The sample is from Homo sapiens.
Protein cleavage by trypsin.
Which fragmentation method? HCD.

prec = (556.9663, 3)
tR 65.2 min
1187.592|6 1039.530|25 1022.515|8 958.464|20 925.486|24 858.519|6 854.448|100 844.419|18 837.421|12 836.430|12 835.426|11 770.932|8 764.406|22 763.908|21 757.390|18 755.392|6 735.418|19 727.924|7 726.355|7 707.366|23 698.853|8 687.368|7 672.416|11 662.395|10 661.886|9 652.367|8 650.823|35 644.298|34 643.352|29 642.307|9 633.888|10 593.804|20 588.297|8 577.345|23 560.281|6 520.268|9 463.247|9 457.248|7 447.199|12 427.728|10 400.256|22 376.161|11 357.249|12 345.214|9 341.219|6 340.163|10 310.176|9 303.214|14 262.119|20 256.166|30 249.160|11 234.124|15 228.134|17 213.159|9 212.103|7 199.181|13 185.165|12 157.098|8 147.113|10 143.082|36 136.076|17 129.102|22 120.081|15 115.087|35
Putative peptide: [+43.0058]-VLINFNAPNPQDRK (near certain)
Modified residues: carbamylation on the N-terminus; Chemical formula: C73H117N23O22; Theoretical neutral mass: 1667.8744 Da; Precursor mass error: +1.6 ppm; Bonds covered: 11 of 13; Protein: IQ motif and SEC7 domain-containing protein 1 (IQSEC1, Q6DN90); Organism: Homo sapiens; Observed mass: 1667.877 Da; Order not shown by the fragments: P10-D12
What each peak is: 854.448: y7; 143.082: b1; 115.087: a1; 650.823: y11^2+; 256.166: b2; 643.352: y5; 1039.530: y9; 925.486: y8; 707.366: y12^2+; 764.406: y13^2+ 13C; 129.102: y1-H2O; 763.908: y13^2+; 593.804: y10^2+; 262.119: internal NF; 757.390: y6; 228.134: internal IN; 120.081: imm F; 234.124: internal NF-CO; 303.214: y2; 837.421: y7-NH3; 447.199: internal NFNA; 376.161: internal NFN; 147.113: y1; 427.728: y7^2+; 340.163: internal NPQ; 642.307: y11-NH3^2+; 463.247: y8^2+; 520.268: y9^2+; 698.853: y12-NH3^2+; 212.103: internal PN; 341.219: internal LIN; 755.392: y13-NH3^2+